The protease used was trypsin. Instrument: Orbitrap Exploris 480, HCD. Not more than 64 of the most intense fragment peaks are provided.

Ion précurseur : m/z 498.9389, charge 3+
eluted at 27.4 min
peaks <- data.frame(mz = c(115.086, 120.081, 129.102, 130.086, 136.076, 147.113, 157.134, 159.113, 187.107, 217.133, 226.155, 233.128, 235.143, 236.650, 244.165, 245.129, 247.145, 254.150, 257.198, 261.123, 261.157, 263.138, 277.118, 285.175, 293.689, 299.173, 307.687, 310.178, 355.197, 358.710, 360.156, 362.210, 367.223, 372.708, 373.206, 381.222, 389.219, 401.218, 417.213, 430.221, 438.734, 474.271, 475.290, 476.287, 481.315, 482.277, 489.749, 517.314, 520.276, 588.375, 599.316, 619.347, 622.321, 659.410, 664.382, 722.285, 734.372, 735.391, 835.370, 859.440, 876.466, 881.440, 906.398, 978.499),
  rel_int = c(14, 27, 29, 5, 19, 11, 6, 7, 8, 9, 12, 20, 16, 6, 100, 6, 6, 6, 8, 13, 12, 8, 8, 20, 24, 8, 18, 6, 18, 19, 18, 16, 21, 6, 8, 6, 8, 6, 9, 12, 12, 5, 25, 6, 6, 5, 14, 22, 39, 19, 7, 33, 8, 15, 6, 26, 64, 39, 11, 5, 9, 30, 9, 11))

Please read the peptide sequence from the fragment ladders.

Neutral mass 1493.795 Da (precursor m/z 498.9389, 3+).

Beginning at water plus a proton (19.018), read the y ions from the C-terminus:
y1 147.113: +128.095 = K
y2 244.165: +97.052 = P
y3 373.206: +129.041 = E
y4 520.276: +147.070 = F
y5 619.347: +99.071 = V
y6 734.372: +115.025 = D
y7 881.440: +147.068 = F
y8 978.499: +97.059 = P
Mass difference, last y ion to MH+: 516.30 = a gap, not read here

b ladder, read from the N-terminal end, beginning with a proton (1.007):
b2 257.198: +256.191 = tentatively K + K
b4 517.314: +260.116 = possibly L/I + M(+15.99), or P + Y
b ion 876.466: +359.152 = a gap, not read here

Combined: <256.191><260.116>PFDVFEPK. These steps give only the mass of each gap.

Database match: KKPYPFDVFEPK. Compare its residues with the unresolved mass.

KK accounts for the 256.191 gap (calc. 256.190).
PY accounts for the 260.116 gap (calc. 260.116).
Total: 1493.792 Da calculated, 1493.795 Da from the precursor.

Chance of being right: 0.99
Peak labels: y1 147.11; y2 244.17; y3 373.21; y3²⁺ 187.11; y4 520.28; y5 619.35; y5²⁺ 310.18; y6 734.37; y7 881.44; y8 978.50; y8²⁺ 489.75; b2 257.20; b2²⁺ 129.10; b4 517.31; b5²⁺ 307.69; b6²⁺ 381.22; b7 876.47; b7²⁺ 438.73; y1-NH3 130.09; y2-H2O 226.16; y3-H2O 355.20; b5-NH3²⁺ 299.17; b6-NH3²⁺ 372.71; b7-NH3 859.44; b7-NH3²⁺ 430.22; int. PF-CO 217.13; int. PY-CO 233.13; int. PF 245.13; int. VF 247.15; int. PY 261.12; int. FE 277.12; int. PFD 360.16; int. KPY 389.22; F immonium 120.08; Y immonium 136.08